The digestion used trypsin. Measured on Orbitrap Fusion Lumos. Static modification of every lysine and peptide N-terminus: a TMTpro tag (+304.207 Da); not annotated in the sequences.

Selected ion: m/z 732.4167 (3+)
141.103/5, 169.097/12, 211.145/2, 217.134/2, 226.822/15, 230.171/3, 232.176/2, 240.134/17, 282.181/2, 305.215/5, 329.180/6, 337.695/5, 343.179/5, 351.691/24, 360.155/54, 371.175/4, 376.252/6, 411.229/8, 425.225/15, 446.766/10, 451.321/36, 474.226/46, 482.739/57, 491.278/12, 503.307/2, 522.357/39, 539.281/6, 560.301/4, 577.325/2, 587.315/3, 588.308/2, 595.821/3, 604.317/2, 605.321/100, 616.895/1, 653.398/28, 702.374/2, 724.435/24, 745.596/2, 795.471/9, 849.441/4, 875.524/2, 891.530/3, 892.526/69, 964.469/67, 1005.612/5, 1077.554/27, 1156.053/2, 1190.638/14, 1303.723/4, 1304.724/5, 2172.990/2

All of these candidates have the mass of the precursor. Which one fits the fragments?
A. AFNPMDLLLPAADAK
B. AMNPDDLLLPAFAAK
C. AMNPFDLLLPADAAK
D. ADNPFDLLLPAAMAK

Choose D, ADNPFDLLLPAAMAK. Matching the b and y ions to the spectrum gives 3 for A, 3 for B, 3 for C and 18 for D.

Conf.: 0.99
Fragment annotation:
141.103 int(PA-CO)
169.097 int(PA)
211.145 int(LP)
240.134 int(PAA)
282.181 int(LPA)
305.215 intact tag
360.155 int(PFD)
371.175 int(PAAM)
376.252 b1
446.766 y6^2
451.321 y1
491.278 b2
503.307 y7^2
522.357 y2
577.325 a3
587.315 b3-H2O
605.321 b3
653.398 y3
702.374 b4
724.435 y4
795.471 y5
849.441 b5
892.526 y6
964.469 b6
1005.612 y7
1077.554 b7
1190.638 b8
1303.723 b9
1304.724 b9+i